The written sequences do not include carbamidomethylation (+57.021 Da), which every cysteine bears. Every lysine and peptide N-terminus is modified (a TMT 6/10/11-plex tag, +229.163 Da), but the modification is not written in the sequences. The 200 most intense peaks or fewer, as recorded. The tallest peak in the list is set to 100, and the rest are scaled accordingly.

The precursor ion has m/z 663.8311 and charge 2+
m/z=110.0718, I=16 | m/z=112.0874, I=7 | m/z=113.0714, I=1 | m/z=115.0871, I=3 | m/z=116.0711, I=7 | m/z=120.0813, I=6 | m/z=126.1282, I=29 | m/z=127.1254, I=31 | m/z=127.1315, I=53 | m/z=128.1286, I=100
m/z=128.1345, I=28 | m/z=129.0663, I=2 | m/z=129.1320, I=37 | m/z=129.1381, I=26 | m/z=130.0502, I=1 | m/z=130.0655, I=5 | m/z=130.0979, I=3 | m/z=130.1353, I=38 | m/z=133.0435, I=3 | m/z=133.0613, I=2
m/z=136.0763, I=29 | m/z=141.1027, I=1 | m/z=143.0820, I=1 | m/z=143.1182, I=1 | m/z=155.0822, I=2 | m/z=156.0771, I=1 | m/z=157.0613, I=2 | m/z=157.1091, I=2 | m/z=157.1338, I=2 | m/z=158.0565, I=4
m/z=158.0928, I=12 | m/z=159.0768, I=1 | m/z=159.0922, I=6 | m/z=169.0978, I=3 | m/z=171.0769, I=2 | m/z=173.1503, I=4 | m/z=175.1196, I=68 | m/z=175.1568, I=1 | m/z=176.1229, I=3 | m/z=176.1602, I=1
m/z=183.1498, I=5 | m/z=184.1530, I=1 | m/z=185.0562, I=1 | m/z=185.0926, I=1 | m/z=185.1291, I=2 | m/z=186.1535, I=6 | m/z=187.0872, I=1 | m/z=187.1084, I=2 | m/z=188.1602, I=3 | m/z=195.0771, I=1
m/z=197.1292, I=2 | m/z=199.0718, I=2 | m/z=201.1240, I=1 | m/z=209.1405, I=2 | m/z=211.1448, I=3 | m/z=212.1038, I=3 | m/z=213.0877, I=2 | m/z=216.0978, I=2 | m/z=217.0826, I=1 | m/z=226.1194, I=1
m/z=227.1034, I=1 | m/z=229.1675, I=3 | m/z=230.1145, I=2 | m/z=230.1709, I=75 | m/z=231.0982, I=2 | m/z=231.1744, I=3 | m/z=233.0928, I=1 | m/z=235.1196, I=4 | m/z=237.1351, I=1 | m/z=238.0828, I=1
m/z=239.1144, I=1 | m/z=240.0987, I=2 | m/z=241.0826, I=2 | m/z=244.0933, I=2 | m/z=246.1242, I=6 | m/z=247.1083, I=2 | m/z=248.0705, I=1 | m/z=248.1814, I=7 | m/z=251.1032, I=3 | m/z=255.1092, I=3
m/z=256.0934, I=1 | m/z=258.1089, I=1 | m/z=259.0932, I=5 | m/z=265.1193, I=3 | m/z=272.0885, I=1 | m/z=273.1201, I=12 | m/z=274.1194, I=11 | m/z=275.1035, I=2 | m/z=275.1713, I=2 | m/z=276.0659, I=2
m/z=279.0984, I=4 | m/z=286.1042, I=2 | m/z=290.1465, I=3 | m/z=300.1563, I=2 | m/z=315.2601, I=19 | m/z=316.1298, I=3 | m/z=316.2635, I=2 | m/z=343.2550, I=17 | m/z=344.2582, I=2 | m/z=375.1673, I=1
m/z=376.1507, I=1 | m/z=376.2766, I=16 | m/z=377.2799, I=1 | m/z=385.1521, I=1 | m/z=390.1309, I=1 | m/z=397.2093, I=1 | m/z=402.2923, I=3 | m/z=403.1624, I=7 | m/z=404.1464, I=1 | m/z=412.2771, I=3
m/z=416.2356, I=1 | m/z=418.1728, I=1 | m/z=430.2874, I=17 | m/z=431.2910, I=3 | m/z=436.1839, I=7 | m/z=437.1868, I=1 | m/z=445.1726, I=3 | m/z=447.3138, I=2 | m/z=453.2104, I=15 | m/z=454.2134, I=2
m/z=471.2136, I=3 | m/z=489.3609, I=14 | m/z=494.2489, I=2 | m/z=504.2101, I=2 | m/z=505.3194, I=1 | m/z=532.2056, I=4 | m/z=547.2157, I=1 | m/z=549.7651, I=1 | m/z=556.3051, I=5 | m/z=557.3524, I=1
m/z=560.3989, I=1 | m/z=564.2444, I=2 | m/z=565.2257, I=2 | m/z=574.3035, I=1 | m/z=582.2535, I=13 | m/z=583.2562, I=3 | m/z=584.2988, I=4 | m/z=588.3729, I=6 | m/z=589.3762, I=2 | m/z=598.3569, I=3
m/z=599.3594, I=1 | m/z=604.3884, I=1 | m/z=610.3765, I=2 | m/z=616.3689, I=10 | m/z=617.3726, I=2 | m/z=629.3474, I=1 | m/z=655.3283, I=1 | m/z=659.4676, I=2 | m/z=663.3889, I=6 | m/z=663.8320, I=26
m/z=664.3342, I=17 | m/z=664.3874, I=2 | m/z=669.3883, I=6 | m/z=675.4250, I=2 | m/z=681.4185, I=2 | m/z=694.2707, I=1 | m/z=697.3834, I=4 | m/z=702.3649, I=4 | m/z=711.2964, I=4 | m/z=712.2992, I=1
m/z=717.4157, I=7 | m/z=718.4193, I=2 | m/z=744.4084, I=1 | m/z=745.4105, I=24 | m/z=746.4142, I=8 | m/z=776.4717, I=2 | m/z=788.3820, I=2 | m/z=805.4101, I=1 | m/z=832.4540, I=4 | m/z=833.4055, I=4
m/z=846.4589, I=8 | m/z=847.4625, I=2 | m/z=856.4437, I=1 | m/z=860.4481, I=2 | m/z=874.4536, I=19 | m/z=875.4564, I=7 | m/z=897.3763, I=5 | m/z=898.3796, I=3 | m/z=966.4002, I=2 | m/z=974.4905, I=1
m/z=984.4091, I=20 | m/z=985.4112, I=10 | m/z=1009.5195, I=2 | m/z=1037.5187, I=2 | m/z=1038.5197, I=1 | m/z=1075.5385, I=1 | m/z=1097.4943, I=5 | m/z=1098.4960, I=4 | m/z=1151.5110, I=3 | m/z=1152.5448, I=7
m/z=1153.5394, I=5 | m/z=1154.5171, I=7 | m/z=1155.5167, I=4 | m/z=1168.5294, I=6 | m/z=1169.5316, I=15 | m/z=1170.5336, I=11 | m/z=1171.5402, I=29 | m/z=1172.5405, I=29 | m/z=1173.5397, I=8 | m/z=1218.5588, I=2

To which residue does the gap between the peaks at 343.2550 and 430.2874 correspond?
The step is 87.0324; serine (S) has residue mass 87.0320 and matches it.

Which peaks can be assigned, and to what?
175.1196: y_1 +R | 290.1465: y_2 +N(+0.98) | 453.2104: y_3 +Y | 582.2535: y_4 +E | 711.2964: y_5 +E | 897.3763: y_6 +W | 984.4091: y_7 +S | 343.2550: b_1 +I | 430.2874: b_2 +S | 616.3689: b_3 +W | 745.4105: b_4 +E | 874.4536: b_5 +E | 1037.5187: b_6 +Y | 1152.5448: b_7 +N(+0.98) | 157.1091: y_1-H2O | 158.0928: y_1-NH3 | 273.1201: y_2-NH3 | 436.1839: y_3-NH3 | 564.2444: y_4-H2O | 565.2257: y_4-NH3 | 694.2707: y_5-NH3 | 966.4002: y_7-H2O | 412.2771: b_2-H2O | 598.3569: b_3-H2O | 856.4437: b_5-H2O | 315.2601: a_1 | 402.2923: a_2 | 588.3729: a_3 | 717.4157: a_4 | 846.4589: a_5 | 1009.5195: a_6 | 663.8320: precursor^2 | 231.0982: internal EE-CO | 241.0826: internal EE-H2O | 246.1242: internal SW-CO | 251.1032: internal YN(+0.98)-CO | 259.0932: internal EE | 274.1194: internal SW | 279.0984: internal YN(+0.98) | 316.1298: internal WE | 385.1521: internal SWE-H2O | 403.1624: internal SWE | 445.1726: internal WEE | 532.2056: internal SWEE | 112.0874: imm. R-NH3 | 136.0763: imm. Y | 159.0922: imm. W | 230.1709: cleaved tag | 126.1282: tag reporter | 127.1254: tag reporter | 127.1315: tag reporter | 128.1286: tag reporter | 128.1345: tag reporter | 129.1320: tag reporter | 129.1381: tag reporter | 130.1353: tag reporter | 176.1229: y_1 iso1 | 231.1744: cleaved tag iso1 | 316.2635: a_1 iso1 | 344.2582: b_1 iso1 | 431.2910: b_2 iso1 | 437.1868: y_3-NH3 iso1 | 454.2134: y_3 iso1 | 583.2562: y_4 iso1 | 589.3762: a_3 iso1 | 599.3594: b_3-H2O iso1 | 617.3726: b_3 iso1 | 664.3342: precursor^2 iso1 | 712.2992: y_5 iso1 | 718.4193: a_4 iso1 | 746.4142: b_4 iso1 | 847.4625: a_5 iso1 | 875.4564: b_5 iso1 | 898.3796: y_6 iso1 | 985.4112: y_7 iso1 | 1038.5197: b_6 iso1 | 1153.5394: b_7 iso1

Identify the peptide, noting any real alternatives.
ISWEEYN(+0.98)R (confident, 99%)

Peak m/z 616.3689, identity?
The m/z 616.3689 peak is b_3, meaning the first 3 residues (ISW), charge 1+.